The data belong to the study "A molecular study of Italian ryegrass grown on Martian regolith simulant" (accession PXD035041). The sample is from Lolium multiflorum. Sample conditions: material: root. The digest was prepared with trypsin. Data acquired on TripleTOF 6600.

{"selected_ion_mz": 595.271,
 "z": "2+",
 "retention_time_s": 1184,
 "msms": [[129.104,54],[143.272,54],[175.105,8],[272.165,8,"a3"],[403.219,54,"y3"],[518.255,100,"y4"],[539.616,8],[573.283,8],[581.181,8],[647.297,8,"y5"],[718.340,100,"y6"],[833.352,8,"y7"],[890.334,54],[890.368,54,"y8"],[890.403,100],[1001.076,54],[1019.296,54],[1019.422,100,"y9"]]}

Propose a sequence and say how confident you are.
VAEGDAEDIDR (0.99)

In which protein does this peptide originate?
Aldehyde dehydrogenase domain-containing protein (QYE76_025118, A0AAD8RF61), residues 95 to 105 (other genes whose proteins hold it: 1).

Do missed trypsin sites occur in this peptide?
Missed sites: 0.

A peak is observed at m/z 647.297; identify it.
mz=647.297; ion=y5; description=the last 5 residues (EDIDR), charge 1+

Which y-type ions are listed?
y3, y4, y5, y6, y7, y8 and y9.